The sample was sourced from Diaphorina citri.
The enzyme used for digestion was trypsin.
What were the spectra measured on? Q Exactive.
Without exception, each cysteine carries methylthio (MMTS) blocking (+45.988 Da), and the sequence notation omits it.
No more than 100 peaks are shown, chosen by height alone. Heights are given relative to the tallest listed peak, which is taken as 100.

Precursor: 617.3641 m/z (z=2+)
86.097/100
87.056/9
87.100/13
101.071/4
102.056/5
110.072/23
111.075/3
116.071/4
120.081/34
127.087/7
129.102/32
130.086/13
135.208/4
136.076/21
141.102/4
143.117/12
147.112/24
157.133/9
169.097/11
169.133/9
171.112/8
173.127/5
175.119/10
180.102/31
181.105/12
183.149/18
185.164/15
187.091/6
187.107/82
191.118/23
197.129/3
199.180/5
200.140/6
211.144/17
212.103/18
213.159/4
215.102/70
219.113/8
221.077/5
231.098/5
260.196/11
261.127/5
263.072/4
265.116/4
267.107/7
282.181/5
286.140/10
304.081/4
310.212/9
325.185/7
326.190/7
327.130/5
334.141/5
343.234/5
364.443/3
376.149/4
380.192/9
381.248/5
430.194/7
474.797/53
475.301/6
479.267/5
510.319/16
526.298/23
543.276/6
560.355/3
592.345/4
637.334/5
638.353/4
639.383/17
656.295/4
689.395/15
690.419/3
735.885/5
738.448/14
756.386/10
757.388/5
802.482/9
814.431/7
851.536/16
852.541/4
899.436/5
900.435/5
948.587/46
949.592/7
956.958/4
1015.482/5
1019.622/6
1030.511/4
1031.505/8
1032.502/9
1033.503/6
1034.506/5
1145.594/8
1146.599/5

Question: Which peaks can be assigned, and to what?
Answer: 86.097 imm L/I, 87.100 imm L/I iso1, 102.056 imm E, 110.072 imm H, 111.075 imm H iso1, 129.102 y1-H2O, 130.086 y1-NH3, 141.102 internal-AP-CO, 143.117 internal-VA-CO, 147.112 y1, 169.097 internal-AP, 171.112 internal-VA, 183.149 internal-PL-CO, 185.164 internal-LV-CO, 187.107 a2, 211.144 internal-PL, 213.159 internal-LV, 215.102 b2, 260.196 y2, 267.107 internal-HE, 282.181 internal-APL, 286.140 b3, 310.212 internal-PLV, 380.192 internal-IHE, 381.248 internal-VAPL, 474.797 y8²⁺, 475.301 y8²⁺ iso1, 510.319 y9²⁺, 526.298 y4, 560.355 internal-PLVIH, 639.383 y5, 689.395 internal-PLVIHE, 690.419 b7-H2O, 738.448 y6, 851.536 y7, 852.541 y7 iso1, 948.587 y8, 949.592 y8 iso1, 1019.622 y9

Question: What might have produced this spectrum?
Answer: DVAPLVIHEIK
Match confidence: 99%

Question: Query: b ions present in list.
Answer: b2 and b3.

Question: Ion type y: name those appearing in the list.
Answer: y1, y2, y4, y5, y6, y7, y8 and y9.